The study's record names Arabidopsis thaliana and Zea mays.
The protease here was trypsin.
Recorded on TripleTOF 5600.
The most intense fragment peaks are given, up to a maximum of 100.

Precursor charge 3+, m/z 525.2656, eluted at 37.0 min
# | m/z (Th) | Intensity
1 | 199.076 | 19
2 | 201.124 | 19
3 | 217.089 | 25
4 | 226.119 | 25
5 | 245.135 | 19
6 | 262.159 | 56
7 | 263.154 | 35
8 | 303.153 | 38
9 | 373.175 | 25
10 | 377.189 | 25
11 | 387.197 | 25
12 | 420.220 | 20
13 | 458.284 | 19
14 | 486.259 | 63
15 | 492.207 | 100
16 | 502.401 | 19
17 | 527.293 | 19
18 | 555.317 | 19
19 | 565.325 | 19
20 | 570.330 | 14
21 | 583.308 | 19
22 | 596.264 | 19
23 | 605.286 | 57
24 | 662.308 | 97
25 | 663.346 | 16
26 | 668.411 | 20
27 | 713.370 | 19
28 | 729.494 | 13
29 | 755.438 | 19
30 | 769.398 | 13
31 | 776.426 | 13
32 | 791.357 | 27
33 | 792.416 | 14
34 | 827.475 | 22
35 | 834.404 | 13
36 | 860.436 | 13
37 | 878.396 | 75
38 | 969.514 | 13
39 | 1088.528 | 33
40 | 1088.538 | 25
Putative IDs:
1. VTDGLPLSEGLDDSR [99%]
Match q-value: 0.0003 | Neutral mass: 1572.775 Da
Annotated peaks:
492.207	y4
662.308	y6
878.396	y8
486.259	b5
605.286	y5
262.159	y2
303.153	y5++
1088.528	y10
791.357	y7
373.175	b4
377.189	y3
420.220	y12+++
583.308	b6
245.135	y2-NH3
555.317	a6
201.124	b2
969.514	b10